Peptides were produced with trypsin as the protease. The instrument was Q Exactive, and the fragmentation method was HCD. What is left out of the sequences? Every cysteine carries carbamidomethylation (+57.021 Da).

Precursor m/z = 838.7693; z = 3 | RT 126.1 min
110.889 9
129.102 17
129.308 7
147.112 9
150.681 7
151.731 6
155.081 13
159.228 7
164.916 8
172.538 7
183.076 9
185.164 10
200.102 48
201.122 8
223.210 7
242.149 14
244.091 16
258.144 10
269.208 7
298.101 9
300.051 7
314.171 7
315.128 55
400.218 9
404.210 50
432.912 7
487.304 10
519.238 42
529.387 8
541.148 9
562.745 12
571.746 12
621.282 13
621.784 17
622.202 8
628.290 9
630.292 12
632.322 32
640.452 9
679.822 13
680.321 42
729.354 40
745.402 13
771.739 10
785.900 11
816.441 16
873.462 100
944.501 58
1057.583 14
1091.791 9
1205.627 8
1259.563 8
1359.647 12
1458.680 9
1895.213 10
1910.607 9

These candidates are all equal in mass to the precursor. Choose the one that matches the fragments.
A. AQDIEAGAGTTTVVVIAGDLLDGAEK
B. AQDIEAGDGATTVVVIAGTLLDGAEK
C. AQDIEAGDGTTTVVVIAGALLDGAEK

AQDIEAGDGTTTVVVIAGALLDGAEK, option C. The matched b and y ions number 8 for A, 8 for B and 13 for C.

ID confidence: near certain, 99%
Interpreted peaks: 873.462 is y9 | 944.501 is y10 | 315.128 is b3 | 404.210 is y4 | 200.102 is b2 | 519.238 is y5 | 632.322 is y6 | 129.102 is y1-H2O | 816.441 is y8 | 244.091 is int. QD | 242.149 is int. IAG | 1057.583 is y11 | 745.402 is y7 | 258.144 is y2-H2O | 628.290 is b6 | 183.076 is b2-NH3 | 298.101 is b3-NH3 | 147.112 is y1 | 1259.563 is b13 | 201.122 is int. TV | 314.171 is int. IEA